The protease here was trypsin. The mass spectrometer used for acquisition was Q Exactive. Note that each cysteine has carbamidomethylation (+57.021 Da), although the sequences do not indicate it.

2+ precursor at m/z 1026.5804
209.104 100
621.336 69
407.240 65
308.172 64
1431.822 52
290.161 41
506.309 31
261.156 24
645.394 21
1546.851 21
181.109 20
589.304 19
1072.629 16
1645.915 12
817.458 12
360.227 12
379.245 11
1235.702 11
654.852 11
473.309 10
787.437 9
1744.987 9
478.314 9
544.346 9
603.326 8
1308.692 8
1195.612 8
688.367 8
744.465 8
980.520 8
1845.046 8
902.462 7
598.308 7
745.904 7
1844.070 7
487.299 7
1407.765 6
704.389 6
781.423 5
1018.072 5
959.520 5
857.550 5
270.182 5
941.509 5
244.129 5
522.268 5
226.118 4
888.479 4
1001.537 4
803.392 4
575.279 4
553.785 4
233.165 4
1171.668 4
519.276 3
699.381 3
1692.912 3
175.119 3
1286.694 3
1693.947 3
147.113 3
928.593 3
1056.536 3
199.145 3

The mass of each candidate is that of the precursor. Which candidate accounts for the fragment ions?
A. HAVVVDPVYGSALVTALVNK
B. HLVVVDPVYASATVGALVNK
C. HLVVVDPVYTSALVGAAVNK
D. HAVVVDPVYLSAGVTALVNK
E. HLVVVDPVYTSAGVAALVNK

Candidate A. Matched b and y ions per candidate: 29 for A, 6 for B, 4 for C, 26 for D and 6 for E.

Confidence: very high, 99%
Interpreted peaks: y1+ 147.113, a2+ 181.109, VV internal 199.145, b2+ 209.104, y2-NH3+ 244.129, y2+ 261.156, AVV internal 270.182, b3-H2O+ 290.161, b3+ 308.172, y3+ 360.227, a4+ 379.245, b4+ 407.240, y4+ 473.309, a5+ 478.314, b5+ 506.309, b10++ 519.276, y5+ 544.346, b11-H2O++ 553.785, PVYGSA internal 575.279, b12-H2O++ 589.304, b12++ 598.308, b6-H2O+ 603.326, b6+ 621.336, y6+ 645.394, b13++ 654.852, b14++ 704.389, y7+ 744.465, b15-H2O++ 745.904, b16-H2O++ 781.423, b8+ 817.458, y8+ 857.550, b9+ 980.520, prec-NH3++ 1018.072, y11+ 1072.629, b12+ 1195.612, y12+ 1235.702, b13+ 1308.692, b14+ 1407.765, y14+ 1431.822, y15+ 1546.851, y16+ 1645.915, y17+ 1744.987, y18+ 1844.070